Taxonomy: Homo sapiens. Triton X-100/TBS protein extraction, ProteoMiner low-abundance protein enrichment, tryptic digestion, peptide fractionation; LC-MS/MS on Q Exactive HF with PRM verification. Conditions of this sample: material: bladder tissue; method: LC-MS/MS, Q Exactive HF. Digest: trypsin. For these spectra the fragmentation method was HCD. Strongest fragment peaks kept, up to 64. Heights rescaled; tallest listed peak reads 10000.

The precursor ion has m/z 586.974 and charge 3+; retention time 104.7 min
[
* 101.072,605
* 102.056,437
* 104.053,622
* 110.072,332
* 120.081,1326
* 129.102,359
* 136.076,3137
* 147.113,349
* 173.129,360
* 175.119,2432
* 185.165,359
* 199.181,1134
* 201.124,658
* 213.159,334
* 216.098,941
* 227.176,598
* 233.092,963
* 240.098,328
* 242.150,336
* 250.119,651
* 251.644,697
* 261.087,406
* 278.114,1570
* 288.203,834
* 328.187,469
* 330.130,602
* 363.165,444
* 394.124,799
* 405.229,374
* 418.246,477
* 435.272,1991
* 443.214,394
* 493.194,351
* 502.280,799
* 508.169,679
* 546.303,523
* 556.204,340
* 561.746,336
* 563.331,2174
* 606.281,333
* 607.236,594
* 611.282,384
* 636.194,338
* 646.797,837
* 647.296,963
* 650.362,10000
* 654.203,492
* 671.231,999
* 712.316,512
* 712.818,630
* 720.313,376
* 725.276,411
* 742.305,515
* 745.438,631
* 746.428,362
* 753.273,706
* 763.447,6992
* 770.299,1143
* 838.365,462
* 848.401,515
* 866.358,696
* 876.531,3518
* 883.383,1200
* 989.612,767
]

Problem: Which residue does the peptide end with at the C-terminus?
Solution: R, that is, arginine.

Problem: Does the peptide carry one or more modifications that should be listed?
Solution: No modification to report.

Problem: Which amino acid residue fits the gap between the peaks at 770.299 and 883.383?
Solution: They sit 113.084 apart, and that matches leucine or isoleucine (L/I) (residue mass 113.084).

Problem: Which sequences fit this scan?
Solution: {"YNYDDVLLLSQFIR": "99%"}

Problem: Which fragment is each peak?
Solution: 101.07 [Imm-Q] | 120.08 [Imm-F] | 136.08 [Imm-Y] | 173.13 [internal LS-CO] | 175.12 [y1+] | 185.17 [internal VL-CO] | 199.18 [internal LL-CO] | 201.12 [internal LS] | 213.16 [internal VL] | 216.10 [internal SQ] | 227.18 [internal LL] | 250.12 [a2+] | 261.09 [b2-NH3+] | 278.11 [b2+] | 288.20 [y2+] | 328.19 [internal DVL] | 330.13 [internal DDV] | 363.17 [internal SQF] | 394.12 [internal YDD] | 418.25 [y3-NH3+] | 435.27 [y3+] | 443.21 [internal DDVL] | 493.19 [internal YDDV] | 508.17 [internal NYDD] | 546.30 [y4-NH3+] | 556.20 [b4+] | 563.33 [y4+] | 650.36 [y5+] | 654.20 [b5-NH3+] | 671.23 [b5+] | 742.31 [a6+] | 745.44 [y6-H2O+] | 753.27 [b6-NH3+] | 763.45 [y6+] | 770.30 [b6+] | 866.36 [b7-NH3+] | 876.53 [y7+] | 883.38 [b7+] | 989.61 [y8+]

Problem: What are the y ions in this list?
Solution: y1, y2, y3, y4, y5, y6, y7 and y8.